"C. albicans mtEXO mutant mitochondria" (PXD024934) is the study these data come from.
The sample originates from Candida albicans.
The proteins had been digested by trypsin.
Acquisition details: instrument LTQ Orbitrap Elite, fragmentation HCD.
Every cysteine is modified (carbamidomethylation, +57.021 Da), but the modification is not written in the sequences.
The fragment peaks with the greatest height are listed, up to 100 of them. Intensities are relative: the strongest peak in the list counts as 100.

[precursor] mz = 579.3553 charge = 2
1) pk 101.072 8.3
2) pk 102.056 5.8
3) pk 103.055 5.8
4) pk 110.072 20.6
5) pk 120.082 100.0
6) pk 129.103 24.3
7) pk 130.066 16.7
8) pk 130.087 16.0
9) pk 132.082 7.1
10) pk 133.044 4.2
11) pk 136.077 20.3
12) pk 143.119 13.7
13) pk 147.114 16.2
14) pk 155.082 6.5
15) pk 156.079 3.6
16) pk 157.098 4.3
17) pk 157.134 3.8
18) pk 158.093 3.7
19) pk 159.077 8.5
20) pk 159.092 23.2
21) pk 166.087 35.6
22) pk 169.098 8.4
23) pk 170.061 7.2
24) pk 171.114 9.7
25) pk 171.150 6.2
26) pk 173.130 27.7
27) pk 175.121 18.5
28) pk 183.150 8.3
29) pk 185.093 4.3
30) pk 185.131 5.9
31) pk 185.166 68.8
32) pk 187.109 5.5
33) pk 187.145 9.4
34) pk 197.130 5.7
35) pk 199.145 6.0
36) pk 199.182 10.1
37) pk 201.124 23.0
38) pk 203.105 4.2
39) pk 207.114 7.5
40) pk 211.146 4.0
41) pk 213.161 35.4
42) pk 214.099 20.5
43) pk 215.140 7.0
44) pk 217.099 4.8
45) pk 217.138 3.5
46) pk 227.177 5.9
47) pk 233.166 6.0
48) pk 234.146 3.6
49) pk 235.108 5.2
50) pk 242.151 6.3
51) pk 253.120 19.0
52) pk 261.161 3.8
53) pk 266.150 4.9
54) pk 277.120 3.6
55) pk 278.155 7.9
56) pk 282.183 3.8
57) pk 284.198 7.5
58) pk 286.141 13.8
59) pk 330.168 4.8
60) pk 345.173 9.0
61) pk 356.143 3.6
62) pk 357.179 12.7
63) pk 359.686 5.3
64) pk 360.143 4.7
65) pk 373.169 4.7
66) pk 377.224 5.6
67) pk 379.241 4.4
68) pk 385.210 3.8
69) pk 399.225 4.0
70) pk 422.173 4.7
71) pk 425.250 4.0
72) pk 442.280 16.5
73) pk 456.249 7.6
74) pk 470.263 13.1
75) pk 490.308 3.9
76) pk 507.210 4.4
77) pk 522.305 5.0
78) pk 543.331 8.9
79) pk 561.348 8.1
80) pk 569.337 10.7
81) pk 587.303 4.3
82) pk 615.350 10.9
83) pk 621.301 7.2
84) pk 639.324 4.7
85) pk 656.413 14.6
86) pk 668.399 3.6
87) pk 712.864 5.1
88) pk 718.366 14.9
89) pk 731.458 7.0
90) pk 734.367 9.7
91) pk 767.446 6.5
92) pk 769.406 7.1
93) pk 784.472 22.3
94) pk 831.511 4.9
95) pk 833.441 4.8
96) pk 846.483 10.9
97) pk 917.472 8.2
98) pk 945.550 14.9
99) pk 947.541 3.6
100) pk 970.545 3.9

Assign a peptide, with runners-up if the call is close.
LVVDAVALVMK [very strong]

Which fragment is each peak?
147.114: y1
278.155: y2
377.224: y3
490.308: y4
561.348: y5
731.458: y7
846.483: y8
945.550: y9
213.161: b2
668.399: b7
129.103: y1-H2O
130.087: y1-NH3
185.166: a2

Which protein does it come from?
T-complex protein 1 subunit theta (CCT8, P47828), residues 179 to 189.